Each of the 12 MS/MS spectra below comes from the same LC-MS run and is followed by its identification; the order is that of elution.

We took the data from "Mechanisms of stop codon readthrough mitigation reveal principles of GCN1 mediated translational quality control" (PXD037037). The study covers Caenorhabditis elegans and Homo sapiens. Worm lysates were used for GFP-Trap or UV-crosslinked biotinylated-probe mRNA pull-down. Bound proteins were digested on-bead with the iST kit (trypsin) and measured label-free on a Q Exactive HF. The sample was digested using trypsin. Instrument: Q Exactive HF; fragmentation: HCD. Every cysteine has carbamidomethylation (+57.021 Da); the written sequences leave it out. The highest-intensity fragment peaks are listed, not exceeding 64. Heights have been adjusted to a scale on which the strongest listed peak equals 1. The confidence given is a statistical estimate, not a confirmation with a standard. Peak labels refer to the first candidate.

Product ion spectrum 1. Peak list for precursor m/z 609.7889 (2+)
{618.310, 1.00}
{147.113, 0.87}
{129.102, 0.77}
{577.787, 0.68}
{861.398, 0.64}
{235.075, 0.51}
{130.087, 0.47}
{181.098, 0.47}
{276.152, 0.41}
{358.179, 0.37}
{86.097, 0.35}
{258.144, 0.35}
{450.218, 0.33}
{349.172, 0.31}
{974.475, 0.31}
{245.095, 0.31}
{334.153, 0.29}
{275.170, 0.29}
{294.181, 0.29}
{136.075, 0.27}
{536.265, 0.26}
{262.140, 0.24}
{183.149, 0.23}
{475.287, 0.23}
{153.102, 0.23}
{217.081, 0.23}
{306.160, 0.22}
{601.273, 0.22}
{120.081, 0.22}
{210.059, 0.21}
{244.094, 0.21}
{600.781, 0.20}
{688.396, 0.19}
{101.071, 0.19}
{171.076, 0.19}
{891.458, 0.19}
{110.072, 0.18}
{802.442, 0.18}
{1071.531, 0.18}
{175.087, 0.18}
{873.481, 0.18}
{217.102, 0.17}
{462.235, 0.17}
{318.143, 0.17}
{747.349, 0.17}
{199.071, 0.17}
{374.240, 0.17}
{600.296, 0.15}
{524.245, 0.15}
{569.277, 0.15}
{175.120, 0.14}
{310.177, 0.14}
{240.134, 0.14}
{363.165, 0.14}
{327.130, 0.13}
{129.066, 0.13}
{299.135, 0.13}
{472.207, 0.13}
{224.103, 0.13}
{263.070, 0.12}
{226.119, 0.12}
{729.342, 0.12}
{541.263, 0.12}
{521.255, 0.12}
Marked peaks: [(147.113, "y1"), (262.140, "y2"), (349.172, "y3"), (450.218, "y4"), (521.255, "y5"), (618.310, "y6"), (747.349, "y7"), (861.398, "y8"), (974.475, "y9"), (1071.531, "y10"), (536.265, "y10++"), (245.095, "b2"), (358.179, "b3"), (601.273, "b5"), (129.102, "y1-H2O"), (130.087, "y1-NH3"), (600.296, "y6-H2O"), (729.342, "y7-H2O"), (181.098, "b2-CH4SO"), (294.181, "b3-CH4SO"), (217.102, "a2"), (577.787, "prec-CH4SO++"), (600.781, "prec-H2O++"), (244.094, "NE internal"), (472.207, "PATSD internal"), (86.097, "immonium L/I")]
Interpretation: M(+15.99)PINEPATSDK
Probability correct: 99%
PTMs: oxidation on M1
Precursor neutral mass: 1217.563 Da

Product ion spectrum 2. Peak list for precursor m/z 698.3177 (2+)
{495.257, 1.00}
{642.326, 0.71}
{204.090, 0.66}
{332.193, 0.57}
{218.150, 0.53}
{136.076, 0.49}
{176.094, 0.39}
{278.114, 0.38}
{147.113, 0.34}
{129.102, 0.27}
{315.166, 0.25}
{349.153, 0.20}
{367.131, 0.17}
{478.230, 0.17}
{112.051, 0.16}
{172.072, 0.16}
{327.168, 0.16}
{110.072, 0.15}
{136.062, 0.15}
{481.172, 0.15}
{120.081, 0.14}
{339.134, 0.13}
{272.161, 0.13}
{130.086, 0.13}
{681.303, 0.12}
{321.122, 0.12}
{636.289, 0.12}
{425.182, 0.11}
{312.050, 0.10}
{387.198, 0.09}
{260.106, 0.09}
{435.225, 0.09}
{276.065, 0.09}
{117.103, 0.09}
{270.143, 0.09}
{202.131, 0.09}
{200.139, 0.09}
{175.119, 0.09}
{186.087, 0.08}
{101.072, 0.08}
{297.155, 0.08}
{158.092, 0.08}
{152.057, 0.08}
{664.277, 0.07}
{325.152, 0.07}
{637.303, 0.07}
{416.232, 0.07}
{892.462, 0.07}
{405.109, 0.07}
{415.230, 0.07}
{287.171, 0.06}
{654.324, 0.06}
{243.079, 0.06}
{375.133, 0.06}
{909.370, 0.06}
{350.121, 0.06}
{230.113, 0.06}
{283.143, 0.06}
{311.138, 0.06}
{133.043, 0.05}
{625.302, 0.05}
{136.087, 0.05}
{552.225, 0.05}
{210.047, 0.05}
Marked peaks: [(147.113, "y1"), (637.303, "y6"), (892.462, "y9"), (260.106, "b2"), (375.133, "b3"), (129.102, "y1-H2O"), (130.086, "y1-NH3"), (287.171, "y3-H2O"), (133.043, "immonium C(cam)")]
Interpretation: VCDEAAINAM(+15.99)ASK
Probability correct: 90%
PTMs: oxidation on M10
Precursor neutral mass: 1394.621 Da

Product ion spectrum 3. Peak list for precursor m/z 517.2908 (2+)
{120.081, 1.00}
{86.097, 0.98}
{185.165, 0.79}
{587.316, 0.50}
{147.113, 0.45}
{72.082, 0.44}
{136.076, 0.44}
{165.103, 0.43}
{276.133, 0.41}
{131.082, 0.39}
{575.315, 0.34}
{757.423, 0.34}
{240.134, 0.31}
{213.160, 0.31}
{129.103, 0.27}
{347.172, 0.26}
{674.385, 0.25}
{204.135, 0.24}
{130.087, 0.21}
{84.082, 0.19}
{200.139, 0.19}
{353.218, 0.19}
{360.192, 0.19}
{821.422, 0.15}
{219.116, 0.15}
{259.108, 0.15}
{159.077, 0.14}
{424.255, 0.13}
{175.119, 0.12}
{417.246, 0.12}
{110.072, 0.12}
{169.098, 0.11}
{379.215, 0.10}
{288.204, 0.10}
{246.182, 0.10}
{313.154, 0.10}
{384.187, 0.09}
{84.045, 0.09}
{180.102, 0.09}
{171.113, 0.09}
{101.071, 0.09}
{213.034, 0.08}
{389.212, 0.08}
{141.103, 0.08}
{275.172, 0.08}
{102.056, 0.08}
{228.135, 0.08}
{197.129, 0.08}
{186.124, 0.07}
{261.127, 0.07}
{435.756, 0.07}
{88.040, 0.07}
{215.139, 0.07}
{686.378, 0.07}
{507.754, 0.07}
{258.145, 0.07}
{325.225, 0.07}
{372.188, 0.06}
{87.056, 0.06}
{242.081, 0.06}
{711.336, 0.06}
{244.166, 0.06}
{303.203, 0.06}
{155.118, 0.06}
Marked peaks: [(147.113, "y1"), (204.135, "y2"), (303.203, "y3"), (417.246, "y5"), (575.315, "y7"), (674.385, "y8"), (821.422, "y9"), (213.160, "b2"), (360.192, "b3"), (129.103, "y1-H2O"), (130.087, "y1-NH3"), (186.124, "y2-H2O"), (757.423, "y9-CH4SO"), (185.165, "a2"), (240.134, "VGT-H2O internal"), (258.145, "VGT internal"), (72.082, "immonium V"), (84.082, "immonium K-NH3"), (86.097, "immonium L/I")]
Interpretation: VIM(+15.99)VGTGGVGK
Probability correct: 99%
PTMs: oxidation on M3
Precursor neutral mass: 1032.567 Da

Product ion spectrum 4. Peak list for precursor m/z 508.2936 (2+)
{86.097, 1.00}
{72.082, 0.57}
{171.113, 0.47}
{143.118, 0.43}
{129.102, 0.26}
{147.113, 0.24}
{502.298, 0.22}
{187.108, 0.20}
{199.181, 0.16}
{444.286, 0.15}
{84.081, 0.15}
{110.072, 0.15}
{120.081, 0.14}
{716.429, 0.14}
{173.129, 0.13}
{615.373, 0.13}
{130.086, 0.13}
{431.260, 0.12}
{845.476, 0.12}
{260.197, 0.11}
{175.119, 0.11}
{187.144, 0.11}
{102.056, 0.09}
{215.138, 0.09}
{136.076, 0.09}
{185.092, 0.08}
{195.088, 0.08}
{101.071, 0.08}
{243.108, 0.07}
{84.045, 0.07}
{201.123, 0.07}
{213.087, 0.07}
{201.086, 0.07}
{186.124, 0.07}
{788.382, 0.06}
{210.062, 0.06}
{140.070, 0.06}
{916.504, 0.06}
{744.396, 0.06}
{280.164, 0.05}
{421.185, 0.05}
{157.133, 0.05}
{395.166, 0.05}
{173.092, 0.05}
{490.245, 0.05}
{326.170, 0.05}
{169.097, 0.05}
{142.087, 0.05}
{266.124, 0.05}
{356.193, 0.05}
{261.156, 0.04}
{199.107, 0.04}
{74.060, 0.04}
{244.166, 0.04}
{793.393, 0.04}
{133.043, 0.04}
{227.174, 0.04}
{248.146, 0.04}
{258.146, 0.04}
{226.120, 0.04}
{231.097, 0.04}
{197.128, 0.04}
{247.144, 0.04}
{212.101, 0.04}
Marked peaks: [(147.113, "y1"), (260.197, "y2"), (431.260, "y4"), (502.298, "y5"), (615.373, "y6"), (716.429, "y7"), (845.476, "y8"), (916.504, "y9"), (171.113, "b2"), (129.102, "y1-H2O"), (130.086, "y1-NH3"), (143.118, "a2"), (173.092, "AE-CO internal"), (187.144, "TL-CO internal"), (197.128, "TL-H2O internal"), (201.086, "AE internal"), (213.087, "ET-H2O internal"), (215.138, "TL internal"), (231.097, "ET internal"), (243.108, "AGN internal"), (356.193, "LAGN internal"), (72.082, "immonium V"), (74.060, "immonium T"), (84.045, "immonium E-H2O"), (84.081, "immonium K-NH3"), (86.097, "immonium L/I"), (102.056, "immonium E")]
Interpretation: VAETLAGNLK
Probability correct: 99%
PTMs: none
Precursor neutral mass: 1014.573 Da

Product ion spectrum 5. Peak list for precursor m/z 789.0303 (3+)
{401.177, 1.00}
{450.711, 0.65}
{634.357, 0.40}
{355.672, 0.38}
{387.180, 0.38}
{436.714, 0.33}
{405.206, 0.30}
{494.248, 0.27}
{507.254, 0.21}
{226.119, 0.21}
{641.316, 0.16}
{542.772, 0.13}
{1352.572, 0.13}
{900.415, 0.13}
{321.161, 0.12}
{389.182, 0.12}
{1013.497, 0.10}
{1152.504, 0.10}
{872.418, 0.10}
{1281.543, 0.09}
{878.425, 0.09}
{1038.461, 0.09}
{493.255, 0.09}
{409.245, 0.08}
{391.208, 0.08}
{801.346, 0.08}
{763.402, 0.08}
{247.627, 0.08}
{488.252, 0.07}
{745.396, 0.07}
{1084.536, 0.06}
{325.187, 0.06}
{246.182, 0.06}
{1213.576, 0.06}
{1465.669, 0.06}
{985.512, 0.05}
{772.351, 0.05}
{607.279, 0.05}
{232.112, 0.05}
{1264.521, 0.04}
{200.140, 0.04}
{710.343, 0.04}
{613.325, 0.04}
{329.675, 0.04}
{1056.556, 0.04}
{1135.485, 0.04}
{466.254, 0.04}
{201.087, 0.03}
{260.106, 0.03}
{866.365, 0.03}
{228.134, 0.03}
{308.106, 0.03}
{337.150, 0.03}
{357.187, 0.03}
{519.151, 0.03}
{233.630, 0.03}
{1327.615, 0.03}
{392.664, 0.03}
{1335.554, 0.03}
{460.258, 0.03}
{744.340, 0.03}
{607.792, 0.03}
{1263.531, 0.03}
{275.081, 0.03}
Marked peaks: [(246.182, "y2"), (409.245, "y3"), (634.357, "y5"), (763.402, "y6"), (878.425, "y7"), (1038.461, "y8"), (1152.504, "y9"), (1281.543, "y10"), (1352.572, "y11"), (1465.669, "y12"), (357.187, "b3"), (494.248, "b4"), (247.627, "b4++"), (641.316, "b5"), (321.161, "b5++"), (801.346, "b6"), (401.177, "b6++"), (900.415, "b7"), (450.711, "b7++"), (1013.497, "b8"), (507.254, "b8++"), (1084.536, "b9"), (542.772, "b9++"), (1213.576, "b10"), (1327.615, "b11"), (866.365, "b14++"), (745.396, "y6-H2O"), (1263.531, "y10-H2O"), (1264.521, "y10-NH3"), (1335.554, "y11-NH3"), (392.664, "b6-NH3++"), (466.254, "a4"), (613.325, "a5"), (872.418, "a7"), (201.087, "EA internal"), (226.119, "PQ internal"), (232.112, "CV-CO internal"), (260.106, "CV internal"), (275.081, "NC internal"), (308.106, "FC internal"), (389.182, "PQY internal"), (488.252, "PQYV internal"), (519.151, "ENCD internal")]
Interpretation: REAHFCVLAENCDEPQYVK
Probability correct: 99%
PTMs: only the fixed ones
Precursor neutral mass: 2364.069 Da

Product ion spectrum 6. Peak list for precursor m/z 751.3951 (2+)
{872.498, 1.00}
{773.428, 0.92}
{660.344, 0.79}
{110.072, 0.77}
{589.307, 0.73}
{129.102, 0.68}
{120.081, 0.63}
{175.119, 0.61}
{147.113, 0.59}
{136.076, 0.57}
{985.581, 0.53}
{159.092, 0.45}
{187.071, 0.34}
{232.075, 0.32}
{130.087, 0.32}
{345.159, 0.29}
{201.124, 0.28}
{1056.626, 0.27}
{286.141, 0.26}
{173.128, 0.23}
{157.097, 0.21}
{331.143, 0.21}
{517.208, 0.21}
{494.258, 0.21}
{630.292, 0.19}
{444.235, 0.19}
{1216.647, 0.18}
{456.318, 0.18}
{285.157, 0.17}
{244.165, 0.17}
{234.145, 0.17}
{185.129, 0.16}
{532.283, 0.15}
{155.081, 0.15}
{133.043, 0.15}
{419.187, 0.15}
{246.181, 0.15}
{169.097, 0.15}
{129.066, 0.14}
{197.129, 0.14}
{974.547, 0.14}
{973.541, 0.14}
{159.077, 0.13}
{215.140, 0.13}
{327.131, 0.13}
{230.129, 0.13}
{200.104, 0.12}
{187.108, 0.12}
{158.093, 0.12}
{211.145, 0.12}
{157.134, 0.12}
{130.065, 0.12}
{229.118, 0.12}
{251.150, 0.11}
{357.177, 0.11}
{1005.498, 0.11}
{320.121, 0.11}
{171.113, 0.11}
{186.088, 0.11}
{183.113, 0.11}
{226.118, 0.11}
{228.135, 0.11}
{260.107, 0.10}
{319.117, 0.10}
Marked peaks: [(175.119, "y1"), (532.283, "y5"), (589.307, "y6"), (660.344, "y7"), (773.428, "y8"), (872.498, "y9"), (985.581, "y10"), (1056.626, "y11"), (1216.647, "y12"), (187.071, "b2"), (286.141, "b3"), (517.208, "b5"), (630.292, "b6"), (158.093, "y1-NH3"), (159.077, "a2"), (186.088, "AGG internal"), (331.143, "VCA internal"), (345.159, "CAI internal"), (133.043, "immonium C(cam)")]
Interpretation: GEVCAIVLAGGQATR
Probability correct: 99%
PTMs: only the fixed ones
Precursor neutral mass: 1500.776 Da

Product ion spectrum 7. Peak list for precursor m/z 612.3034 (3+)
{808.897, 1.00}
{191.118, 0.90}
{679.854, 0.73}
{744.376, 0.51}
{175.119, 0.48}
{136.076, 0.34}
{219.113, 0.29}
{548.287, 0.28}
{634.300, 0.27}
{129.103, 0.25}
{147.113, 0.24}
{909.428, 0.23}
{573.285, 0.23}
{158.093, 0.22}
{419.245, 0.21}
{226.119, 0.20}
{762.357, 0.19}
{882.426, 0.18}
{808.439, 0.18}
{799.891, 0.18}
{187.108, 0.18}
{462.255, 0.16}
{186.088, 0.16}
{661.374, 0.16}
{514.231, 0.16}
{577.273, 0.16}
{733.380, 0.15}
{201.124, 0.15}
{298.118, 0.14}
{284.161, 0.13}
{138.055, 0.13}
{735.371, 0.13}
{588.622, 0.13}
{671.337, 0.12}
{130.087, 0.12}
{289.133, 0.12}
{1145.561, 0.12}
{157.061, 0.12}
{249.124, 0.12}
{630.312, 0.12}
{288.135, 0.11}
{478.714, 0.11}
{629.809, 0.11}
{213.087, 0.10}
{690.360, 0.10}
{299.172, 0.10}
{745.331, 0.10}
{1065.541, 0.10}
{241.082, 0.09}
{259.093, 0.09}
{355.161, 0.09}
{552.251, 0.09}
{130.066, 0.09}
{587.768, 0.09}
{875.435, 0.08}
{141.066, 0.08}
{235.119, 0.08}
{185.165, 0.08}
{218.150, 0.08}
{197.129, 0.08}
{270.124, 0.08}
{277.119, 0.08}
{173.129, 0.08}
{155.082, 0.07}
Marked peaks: [(175.119, "y1"), (419.245, "y3"), (548.287, "y4"), (661.374, "y5"), (808.439, "y6"), (1065.541, "y8"), (679.854, "y10++"), (744.376, "y11++"), (808.897, "y12++"), (882.426, "y13++"), (588.622, "y13+++"), (219.113, "b2"), (514.231, "b8++"), (587.768, "b9++"), (158.093, "y1-NH3"), (289.133, "y2-NH3"), (671.337, "y10-NH3++"), (735.371, "y11-H2O++"), (799.891, "y12-H2O++"), (191.118, "a2"), (241.082, "EE-H2O internal"), (249.124, "FE-CO internal"), (259.093, "EE internal"), (277.119, "FE internal"), (552.251, "EEHR internal")]
Interpretation: AFEEHRQEFIELMR
Probability correct: 99%
PTMs: none
Precursor neutral mass: 1833.888 Da
Apparently also in the isolation window: EWFQGDGMVR (2+), giving y5 577.273, y6 634.300, y7 762.357, y8 909.428

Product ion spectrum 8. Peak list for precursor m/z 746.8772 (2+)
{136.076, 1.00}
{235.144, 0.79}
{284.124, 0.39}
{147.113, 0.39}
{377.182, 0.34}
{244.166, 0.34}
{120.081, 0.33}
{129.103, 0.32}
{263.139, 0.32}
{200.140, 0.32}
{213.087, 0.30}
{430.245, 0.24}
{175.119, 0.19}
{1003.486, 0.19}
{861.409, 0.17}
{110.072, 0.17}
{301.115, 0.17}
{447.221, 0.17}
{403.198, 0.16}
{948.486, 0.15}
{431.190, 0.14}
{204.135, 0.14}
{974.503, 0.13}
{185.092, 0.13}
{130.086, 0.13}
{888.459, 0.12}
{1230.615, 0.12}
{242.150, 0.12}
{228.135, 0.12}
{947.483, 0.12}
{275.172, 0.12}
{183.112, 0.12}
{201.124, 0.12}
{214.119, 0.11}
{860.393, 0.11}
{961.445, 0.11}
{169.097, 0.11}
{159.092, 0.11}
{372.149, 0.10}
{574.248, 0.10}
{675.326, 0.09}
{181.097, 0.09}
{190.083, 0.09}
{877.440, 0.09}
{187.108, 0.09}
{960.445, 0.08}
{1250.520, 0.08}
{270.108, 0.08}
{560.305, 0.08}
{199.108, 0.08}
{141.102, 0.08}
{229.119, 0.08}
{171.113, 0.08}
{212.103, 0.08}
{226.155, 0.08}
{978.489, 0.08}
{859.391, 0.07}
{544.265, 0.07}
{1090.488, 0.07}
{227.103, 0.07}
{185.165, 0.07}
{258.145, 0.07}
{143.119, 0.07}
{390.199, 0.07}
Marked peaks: [(147.113, "y1"), (244.166, "y2"), (430.245, "y3"), (888.459, "y8"), (1003.486, "y9"), (1230.615, "y11"), (263.139, "b2"), (377.182, "b3"), (129.103, "y1-H2O"), (130.086, "y1-NH3"), (226.155, "y2-H2O"), (235.144, "a2"), (136.076, "immonium Y"), (159.092, "immonium W")]
Interpretation: YVNIDTSGNVWPK
Probability correct: 99%
PTMs: none
Precursor neutral mass: 1491.740 Da

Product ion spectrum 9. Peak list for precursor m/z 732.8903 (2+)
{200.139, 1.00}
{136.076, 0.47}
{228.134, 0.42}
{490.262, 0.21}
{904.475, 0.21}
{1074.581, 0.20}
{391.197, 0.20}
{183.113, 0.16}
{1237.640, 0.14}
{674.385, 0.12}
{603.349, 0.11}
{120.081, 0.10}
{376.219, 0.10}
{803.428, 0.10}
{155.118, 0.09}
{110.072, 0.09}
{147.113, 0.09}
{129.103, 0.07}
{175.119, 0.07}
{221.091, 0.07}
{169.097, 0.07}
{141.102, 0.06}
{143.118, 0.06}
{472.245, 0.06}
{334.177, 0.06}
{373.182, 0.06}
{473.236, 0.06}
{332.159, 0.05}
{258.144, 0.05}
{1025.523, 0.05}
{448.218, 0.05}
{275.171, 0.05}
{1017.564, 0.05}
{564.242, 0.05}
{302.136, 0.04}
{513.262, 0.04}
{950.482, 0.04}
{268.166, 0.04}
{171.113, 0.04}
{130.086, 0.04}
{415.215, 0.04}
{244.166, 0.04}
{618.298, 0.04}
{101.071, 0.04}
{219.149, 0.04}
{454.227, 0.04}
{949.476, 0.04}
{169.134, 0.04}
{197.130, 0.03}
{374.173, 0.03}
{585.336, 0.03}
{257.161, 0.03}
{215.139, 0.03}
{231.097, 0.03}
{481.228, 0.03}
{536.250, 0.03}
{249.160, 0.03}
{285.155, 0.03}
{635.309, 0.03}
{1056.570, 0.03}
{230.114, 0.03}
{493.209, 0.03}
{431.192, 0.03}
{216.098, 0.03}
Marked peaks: [(147.113, "y1"), (275.171, "y2"), (376.219, "y3"), (490.262, "y4"), (603.349, "y5"), (674.385, "y6"), (803.428, "y7"), (904.475, "y8"), (1017.564, "y9"), (1074.581, "y10"), (1237.640, "y11"), (228.134, "b2"), (391.197, "b3"), (448.218, "b4"), (129.103, "y1-H2O"), (130.086, "y1-NH3"), (257.161, "y2-H2O"), (258.144, "y2-NH3"), (472.245, "y4-H2O"), (473.236, "y4-NH3"), (585.336, "y5-H2O"), (1056.570, "y10-H2O"), (373.182, "b3-H2O"), (374.173, "b3-NH3"), (431.192, "b4-NH3"), (200.139, "a2"), (143.118, "GL-CO internal"), (171.113, "GL internal"), (197.130, "LT-H2O internal"), (215.139, "LT internal"), (216.098, "NT internal"), (221.091, "YG internal"), (230.114, "TQ internal"), (231.097, "TE internal"), (302.136, "TEA internal"), (334.177, "LYG internal"), (101.071, "immonium Q"), (136.076, "immonium Y")]
Interpretation: NLYGLTEAINTQK
Probability correct: 99%
PTMs: none
Precursor neutral mass: 1463.766 Da

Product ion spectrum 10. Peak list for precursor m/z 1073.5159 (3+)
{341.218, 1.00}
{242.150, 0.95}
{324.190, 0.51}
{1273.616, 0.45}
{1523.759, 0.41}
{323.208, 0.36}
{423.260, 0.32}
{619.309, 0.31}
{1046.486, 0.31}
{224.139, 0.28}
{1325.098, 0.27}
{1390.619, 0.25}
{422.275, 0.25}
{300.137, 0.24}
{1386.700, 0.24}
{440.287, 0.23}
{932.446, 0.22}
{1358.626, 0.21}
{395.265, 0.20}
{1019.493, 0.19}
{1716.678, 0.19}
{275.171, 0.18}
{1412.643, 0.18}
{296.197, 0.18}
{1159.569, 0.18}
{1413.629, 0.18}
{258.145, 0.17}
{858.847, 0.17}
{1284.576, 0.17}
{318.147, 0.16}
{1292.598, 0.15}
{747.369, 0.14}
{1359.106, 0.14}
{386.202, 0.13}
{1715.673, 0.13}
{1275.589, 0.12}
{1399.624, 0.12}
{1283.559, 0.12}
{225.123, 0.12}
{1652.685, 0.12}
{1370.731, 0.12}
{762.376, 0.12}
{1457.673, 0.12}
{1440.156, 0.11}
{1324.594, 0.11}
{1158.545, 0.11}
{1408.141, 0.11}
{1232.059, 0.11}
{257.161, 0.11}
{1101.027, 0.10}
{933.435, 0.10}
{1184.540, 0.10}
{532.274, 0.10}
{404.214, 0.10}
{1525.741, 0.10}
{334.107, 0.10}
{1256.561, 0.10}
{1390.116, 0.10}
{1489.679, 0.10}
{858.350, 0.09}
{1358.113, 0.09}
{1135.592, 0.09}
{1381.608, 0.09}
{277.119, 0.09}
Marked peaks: [(275.171, "y2"), (404.214, "y3"), (532.274, "y4"), (619.309, "y5"), (747.369, "y6"), (932.446, "y8"), (1046.486, "y9"), (1159.569, "y10"), (1273.616, "y11"), (1386.700, "y12"), (1523.759, "y13"), (762.376, "y13++"), (1019.493, "y18++"), (1101.027, "y19++"), (1324.594, "y23++"), (1390.116, "y24++"), (242.150, "b2"), (341.218, "b3"), (440.287, "b4"), (1408.141, "b25++"), (257.161, "y2-H2O"), (258.145, "y2-NH3"), (386.202, "y3-H2O"), (1292.598, "y23-CH4SO++"), (1381.608, "y24-NH3++"), (224.139, "b2-H2O"), (225.123, "b2-NH3"), (323.208, "b3-H2O"), (324.190, "b3-NH3"), (422.275, "b4-H2O"), (423.260, "b4-NH3"), (334.107, "GEM(+15.99) internal"), (1325.098, "y23++ M+1"), (1390.619, "y24++ M+1")]
Interpretation: QLVVMGEM(+15.99)NYGENTIHININGQQSQEQK
Probability correct: 95%
PTMs: oxidation on M8
Precursor neutral mass: 3217.526 Da

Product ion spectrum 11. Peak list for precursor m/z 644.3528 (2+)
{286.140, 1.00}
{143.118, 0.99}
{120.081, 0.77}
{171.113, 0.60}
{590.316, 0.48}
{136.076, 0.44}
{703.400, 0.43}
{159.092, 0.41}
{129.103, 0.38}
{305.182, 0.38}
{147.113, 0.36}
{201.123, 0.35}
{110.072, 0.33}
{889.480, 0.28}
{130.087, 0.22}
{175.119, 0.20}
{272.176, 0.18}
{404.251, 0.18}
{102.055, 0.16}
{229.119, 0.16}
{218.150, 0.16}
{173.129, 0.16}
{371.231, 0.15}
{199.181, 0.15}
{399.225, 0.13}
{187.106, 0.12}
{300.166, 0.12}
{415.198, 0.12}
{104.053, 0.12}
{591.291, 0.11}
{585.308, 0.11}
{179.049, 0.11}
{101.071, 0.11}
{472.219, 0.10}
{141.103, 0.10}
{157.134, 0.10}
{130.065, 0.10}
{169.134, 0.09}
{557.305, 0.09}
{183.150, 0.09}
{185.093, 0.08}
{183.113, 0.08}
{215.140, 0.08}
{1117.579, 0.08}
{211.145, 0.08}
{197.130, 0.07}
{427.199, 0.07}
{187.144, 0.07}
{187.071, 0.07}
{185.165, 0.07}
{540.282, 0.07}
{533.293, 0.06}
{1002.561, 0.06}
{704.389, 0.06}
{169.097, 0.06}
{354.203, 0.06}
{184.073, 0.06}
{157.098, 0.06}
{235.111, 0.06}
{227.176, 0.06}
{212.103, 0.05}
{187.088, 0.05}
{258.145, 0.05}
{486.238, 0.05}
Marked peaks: [(147.113, "y1"), (218.150, "y2"), (305.182, "y3"), (404.251, "y4"), (533.293, "y5"), (590.316, "y6"), (703.400, "y7"), (889.480, "y8"), (1002.561, "y9"), (171.113, "b2"), (286.140, "b3"), (399.225, "b4"), (585.308, "b5"), (129.103, "y1-H2O"), (130.087, "y1-NH3"), (201.123, "y2-NH3"), (143.118, "a2"), (258.145, "a3"), (371.231, "a4"), (557.305, "a5"), (169.097, "VS-H2O internal"), (187.071, "GE internal"), (187.106, "VS internal"), (229.119, "ID internal"), (415.198, "DLW internal"), (486.238, "WIGE internal"), (102.055, "immonium E"), (159.092, "immonium W")]
Interpretation: GIDLWIGEVSAK
Probability correct: 99%
PTMs: none
Precursor neutral mass: 1286.691 Da

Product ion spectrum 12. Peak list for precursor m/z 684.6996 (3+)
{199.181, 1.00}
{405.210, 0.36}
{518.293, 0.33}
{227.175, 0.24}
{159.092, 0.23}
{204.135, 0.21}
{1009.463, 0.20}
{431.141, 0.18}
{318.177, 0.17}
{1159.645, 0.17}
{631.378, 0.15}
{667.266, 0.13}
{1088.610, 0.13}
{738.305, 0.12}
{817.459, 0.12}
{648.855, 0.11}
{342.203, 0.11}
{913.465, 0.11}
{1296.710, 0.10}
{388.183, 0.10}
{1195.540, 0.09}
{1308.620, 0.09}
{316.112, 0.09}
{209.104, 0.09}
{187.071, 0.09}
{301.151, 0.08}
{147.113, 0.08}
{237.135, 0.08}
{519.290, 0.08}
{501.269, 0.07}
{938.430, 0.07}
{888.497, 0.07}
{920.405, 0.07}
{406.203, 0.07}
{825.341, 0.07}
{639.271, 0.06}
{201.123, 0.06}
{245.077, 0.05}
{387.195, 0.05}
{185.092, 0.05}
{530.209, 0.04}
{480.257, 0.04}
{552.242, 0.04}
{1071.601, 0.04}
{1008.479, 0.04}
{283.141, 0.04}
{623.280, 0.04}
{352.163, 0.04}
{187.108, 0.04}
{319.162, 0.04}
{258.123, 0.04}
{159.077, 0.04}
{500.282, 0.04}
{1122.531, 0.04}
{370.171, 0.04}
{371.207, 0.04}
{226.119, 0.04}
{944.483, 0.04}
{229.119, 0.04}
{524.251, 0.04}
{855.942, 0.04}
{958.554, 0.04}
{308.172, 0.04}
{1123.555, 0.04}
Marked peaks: [(147.113, "y1"), (204.135, "y2"), (318.177, "y3"), (405.210, "y4"), (518.293, "y5"), (631.378, "y6"), (817.459, "y7"), (888.497, "y8"), (1088.610, "y10"), (1159.645, "y11"), (1296.710, "y12"), (648.855, "y12++"), (855.942, "y16++"), (913.465, "y17++"), (227.175, "b2"), (342.203, "b3"), (187.108, "y2-NH3"), (301.151, "y3-NH3"), (387.195, "y4-H2O"), (388.183, "y4-NH3"), (500.282, "y5-H2O"), (501.269, "y5-NH3"), (944.483, "b18-H2O++"), (199.181, "a2"), (159.077, "AS internal"), (187.071, "DA internal"), (201.123, "SL internal"), (209.104, "HA internal"), (229.119, "LD internal"), (237.135, "VH internal"), (245.077, "ED internal"), (258.123, "AW internal"), (308.172, "VHA internal"), (316.112, "DAE internal"), (352.163, "DVH internal"), (371.207, "LAW internal"), (431.141, "DAED internal"), (159.092, "immonium W")]
Interpretation: LLDAEDVHASLAWILSNGK
Probability correct: 99%
PTMs: none
Precursor neutral mass: 2051.077 Da